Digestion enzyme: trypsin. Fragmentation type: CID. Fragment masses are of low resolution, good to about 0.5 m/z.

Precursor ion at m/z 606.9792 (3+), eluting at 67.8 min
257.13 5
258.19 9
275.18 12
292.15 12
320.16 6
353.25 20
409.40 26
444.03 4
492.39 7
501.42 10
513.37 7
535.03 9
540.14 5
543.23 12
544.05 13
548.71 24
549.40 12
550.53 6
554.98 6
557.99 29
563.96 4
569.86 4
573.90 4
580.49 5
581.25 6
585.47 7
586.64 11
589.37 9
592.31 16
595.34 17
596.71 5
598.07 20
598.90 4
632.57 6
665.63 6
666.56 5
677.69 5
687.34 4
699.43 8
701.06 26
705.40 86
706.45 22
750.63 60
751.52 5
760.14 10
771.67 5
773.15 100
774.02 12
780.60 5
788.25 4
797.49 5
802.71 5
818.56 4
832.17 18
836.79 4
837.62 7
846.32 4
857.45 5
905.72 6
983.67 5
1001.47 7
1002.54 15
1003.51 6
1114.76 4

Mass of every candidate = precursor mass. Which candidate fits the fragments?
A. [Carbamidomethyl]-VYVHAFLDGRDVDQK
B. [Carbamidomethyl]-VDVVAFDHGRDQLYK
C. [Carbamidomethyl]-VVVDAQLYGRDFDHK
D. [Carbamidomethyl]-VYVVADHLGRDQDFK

The answer is A.

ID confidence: 85%
Ion assignments: y2-H2O+ = 257.13, y2-NH3+ = 258.19, y2+ = 275.18, a2+ = 292.15, b2+ = 320.16, y7++ = 409.40, y10++ = 596.71, y12++ = 701.06, y13++ = 750.63, y6+ = 760.14, b13++ = 773.15, y14++ = 832.17, b14++ = 836.79, b8+ = 1002.54, b8+ isotope = 1003.51